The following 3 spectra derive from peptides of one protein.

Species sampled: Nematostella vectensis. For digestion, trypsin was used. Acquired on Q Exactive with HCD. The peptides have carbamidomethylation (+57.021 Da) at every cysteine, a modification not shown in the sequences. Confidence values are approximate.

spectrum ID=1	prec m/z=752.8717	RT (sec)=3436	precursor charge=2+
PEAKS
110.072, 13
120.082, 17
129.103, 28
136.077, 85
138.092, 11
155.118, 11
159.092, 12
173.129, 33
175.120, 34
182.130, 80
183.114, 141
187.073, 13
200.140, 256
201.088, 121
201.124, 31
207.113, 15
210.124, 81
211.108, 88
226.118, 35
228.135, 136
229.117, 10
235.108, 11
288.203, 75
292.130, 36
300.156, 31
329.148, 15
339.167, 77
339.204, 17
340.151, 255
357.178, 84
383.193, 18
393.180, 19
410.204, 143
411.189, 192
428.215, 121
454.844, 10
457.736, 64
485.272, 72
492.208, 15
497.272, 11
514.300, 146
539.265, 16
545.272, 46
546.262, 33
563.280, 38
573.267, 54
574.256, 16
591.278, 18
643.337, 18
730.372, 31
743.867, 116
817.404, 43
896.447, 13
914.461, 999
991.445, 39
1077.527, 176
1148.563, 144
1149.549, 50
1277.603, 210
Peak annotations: 175.12 y1 +R | 288.20 y2 +I | 514.30 y4 +PE | 643.34 y5 +E | 730.37 y6 +S | 817.40 y7 +S | 914.46 y8 +P | 457.74 y8^2 | 1077.53 y9 +Y | 539.27 y9^2 | 1148.56 y10 +A | 1277.60 y11 +E | 228.14 b2 +QV | 357.18 b3 +E | 428.22 b4 +A | 591.28 b5 +Y | 991.45 b9 | 497.27 y4-NH3 | 896.45 y8-H2O | 210.12 b2-H2O | 211.11 b2-NH3 | 339.17 b3-H2O | 340.15 b3-NH3 | 410.20 b4-H2O | 411.19 b4-NH3 | 573.27 b5-H2O | 574.26 b5-NH3 | 200.14 a2 | 563.28 a5 | 743.87 p-H2O^2 | 201.09 internal-EA | 201.12 internal-VE-CO | 207.11 internal-AY-CO | 229.12 internal-VE | 235.11 internal-AY | 300.16 internal-VEA | 136.08 imm. Y
Rank 1: QVEAYPSSEPEIR
Assignment confidence: near certain, 99%

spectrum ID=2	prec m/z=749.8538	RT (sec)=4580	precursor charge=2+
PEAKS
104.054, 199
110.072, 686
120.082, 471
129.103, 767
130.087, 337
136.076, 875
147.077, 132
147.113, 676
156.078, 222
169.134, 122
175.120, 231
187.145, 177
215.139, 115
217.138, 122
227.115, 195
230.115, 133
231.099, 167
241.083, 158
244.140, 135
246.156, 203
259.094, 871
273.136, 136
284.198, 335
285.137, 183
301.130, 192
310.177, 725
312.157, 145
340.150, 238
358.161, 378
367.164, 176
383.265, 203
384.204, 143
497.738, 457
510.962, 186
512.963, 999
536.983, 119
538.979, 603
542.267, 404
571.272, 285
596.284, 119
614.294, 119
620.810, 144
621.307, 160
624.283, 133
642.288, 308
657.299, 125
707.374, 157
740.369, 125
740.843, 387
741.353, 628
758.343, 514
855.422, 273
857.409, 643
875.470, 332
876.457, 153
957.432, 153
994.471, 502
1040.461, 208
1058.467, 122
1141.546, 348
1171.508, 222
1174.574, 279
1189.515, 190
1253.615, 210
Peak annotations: 147.11 y1 +K | 310.18 y2 +Y | 542.27 y4 +TM | 657.30 y5 +D | 758.34 y6 +T | 857.41 y7 +V | 994.47 y8 +H | 497.74 y8^2 | 1141.55 y9 +F | 571.27 y9^2 | 620.81 y10^2 +V | 259.09 b2 +EE | 358.16 b3 +V | 642.29 b5 +FH | 741.35 b6 +V | 957.43 b8 +TD | 1058.47 b9 +T | 1189.52 b10 +M | 129.10 y1-H2O | 130.09 y1-NH3 | 241.08 b2-H2O | 340.15 b3-H2O | 624.28 b5-H2O | 1040.46 b9-H2O | 1171.51 b10-H2O | 231.10 a2 | 614.29 a5 | 740.84 p-H2O^2 | 285.14 internal-FH | 384.20 internal-VFH | 104.05 imm. M | 110.07 imm. H | 120.08 imm. F | 136.08 imm. Y | 621.31 y10^2 13C
Rank 1: EEVFHVTDTMYK
Assignment confidence: near certain, 99%

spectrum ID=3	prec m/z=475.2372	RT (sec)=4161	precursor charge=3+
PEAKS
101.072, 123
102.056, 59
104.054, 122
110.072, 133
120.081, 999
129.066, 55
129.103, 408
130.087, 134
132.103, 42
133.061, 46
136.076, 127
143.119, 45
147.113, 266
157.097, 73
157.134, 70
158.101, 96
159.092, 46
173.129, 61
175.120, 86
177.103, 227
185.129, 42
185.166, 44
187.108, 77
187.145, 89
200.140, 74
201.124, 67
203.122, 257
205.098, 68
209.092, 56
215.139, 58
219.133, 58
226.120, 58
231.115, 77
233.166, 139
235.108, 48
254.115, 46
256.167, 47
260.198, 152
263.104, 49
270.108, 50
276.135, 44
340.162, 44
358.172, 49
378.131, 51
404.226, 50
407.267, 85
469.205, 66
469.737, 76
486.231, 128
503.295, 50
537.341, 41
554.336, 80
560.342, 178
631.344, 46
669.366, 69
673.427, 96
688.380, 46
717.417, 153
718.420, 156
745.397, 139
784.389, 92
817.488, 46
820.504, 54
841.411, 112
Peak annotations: 147.11 y1 +K | 260.20 y2 +I | 407.27 y3 +F | 554.34 y4 +F | 669.37 y5 +D | 784.39 y6 +D | 841.41 y7 +G | 469.74 y8^2 +P | 358.17 b3 +NKD | 486.23 b4 +Q | 129.10 y1-H2O | 130.09 y1-NH3 | 226.12 b2-NH3 | 340.16 b3-H2O | 469.21 b4-NH3 | 235.11 b4-NH3^2 | 270.11 internal-PGD | 378.13 internal-DDF | 101.07 imm. Q | 120.08 imm. F
Rank 1: NKDQPGDDFFIK
Assignment confidence: near certain, 99%

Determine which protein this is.
Tight junction protein ZO-1 (NEMVEDRAFT_v1g242549, A7S398).

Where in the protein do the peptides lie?
NKDQPGDDFFIK (118-129), EEVFHVTDTMYK (147-158), QVEAYPSSEPEIR (686-698).

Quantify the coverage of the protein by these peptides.
The coverage comes to 37 of 1114 residues, or 3%.